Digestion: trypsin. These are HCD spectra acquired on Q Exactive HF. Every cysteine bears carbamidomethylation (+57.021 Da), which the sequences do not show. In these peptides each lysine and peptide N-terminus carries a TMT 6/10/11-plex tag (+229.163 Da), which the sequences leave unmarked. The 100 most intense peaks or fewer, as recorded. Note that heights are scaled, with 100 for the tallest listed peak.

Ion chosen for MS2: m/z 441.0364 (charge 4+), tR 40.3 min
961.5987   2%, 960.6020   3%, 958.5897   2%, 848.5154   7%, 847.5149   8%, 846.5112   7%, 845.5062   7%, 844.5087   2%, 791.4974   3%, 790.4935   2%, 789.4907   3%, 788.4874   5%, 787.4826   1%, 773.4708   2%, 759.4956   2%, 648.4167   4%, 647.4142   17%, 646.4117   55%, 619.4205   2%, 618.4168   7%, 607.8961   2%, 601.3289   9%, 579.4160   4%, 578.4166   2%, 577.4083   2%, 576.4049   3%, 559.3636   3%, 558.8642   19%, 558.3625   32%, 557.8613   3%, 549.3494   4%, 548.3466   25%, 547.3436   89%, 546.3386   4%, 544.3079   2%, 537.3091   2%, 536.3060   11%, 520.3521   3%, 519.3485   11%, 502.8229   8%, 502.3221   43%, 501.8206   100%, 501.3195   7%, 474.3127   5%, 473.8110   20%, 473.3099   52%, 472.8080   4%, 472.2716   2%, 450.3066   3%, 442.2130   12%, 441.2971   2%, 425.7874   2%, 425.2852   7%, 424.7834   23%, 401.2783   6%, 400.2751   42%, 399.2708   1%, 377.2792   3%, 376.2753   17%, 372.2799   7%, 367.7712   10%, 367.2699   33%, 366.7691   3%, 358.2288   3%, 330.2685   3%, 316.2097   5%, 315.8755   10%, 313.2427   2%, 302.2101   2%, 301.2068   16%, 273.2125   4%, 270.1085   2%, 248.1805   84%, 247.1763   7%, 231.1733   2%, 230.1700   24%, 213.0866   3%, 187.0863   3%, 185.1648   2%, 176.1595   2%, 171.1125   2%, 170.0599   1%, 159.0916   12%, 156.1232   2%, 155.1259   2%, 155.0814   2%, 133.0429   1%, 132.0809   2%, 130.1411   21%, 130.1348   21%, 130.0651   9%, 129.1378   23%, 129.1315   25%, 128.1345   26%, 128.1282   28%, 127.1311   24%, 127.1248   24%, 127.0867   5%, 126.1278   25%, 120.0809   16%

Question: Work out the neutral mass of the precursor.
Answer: From (m/z − 1.00728) × 4 we get 1760.116 Da.

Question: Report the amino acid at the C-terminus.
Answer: That is lysine (K).

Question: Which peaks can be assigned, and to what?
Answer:
| m/z | ion |
|---|---|
| 376.2753 | y1+ +K |
| 367.2699 | y2++ +K |
| 424.7834 | y3++ +D |
| 473.3099 | y4++ +P |
| 315.8755 | y4+++ |
| 501.8206 | y5++ +G |
| 558.3625 | y6++ +I |
| 607.8961 | y7++ +V |
| 301.2068 | b1+ +A |
| 400.2751 | b2+ +V |
| 547.3436 | b3+ +F |
| 646.4117 | b4+ +V |
| 759.4956 | b5+ +I |
| 273.2125 | a1+ |
| 372.2799 | a2+ |
| 519.3485 | a3+ |
| 618.4168 | a4+ |
| 127.0867 | int GP-CO |
| 155.0814 | int GP |
| 171.1125 | int IG |
| 213.0866 | int PD |
| 270.1085 | int GPD |
| 120.0809 | immonium F |
| 230.1700 | tag ion |
| 126.1278 | reporter |
| 127.1248 | reporter |
| 127.1311 | reporter |
| 128.1282 | reporter |
| 128.1345 | reporter |
| 129.1315 | reporter |
| 129.1378 | reporter |
| 130.1348 | reporter |
| 130.1411 | reporter |
| 231.1733 | tag ion isotope |
| 302.2101 | b1+ isotope |
| 316.2097 | y4+++ isotope |
| 367.7712 | y2++ isotope |
| 377.2792 | y1+ isotope |
| 401.2783 | b2+ isotope |
| 425.2852 | y3++ isotope |
| 425.7874 | y3++ 2nd isotope |
| 473.8110 | y4++ isotope |
| 474.3127 | y4++ 2nd isotope |
| 502.3221 | y5++ isotope |
| 502.8229 | y5++ 2nd isotope |
| 520.3521 | a3+ isotope |
| 548.3466 | b3+ isotope |
| 549.3494 | b3+ 2nd isotope |
| 558.8642 | y6++ isotope |
| 559.3636 | y6++ 2nd isotope |
| 619.4205 | a4+ isotope |
| 647.4142 | b4+ isotope |
| 648.4167 | b4+ 2nd isotope |

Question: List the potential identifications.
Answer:
* AVFVIGPDKK | 99%

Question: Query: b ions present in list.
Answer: b1, b2, b3, b4 and b5.

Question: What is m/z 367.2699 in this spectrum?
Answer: What appears at m/z 367.2699 is y2++, namely the last 2 residues (KK), charge 2+.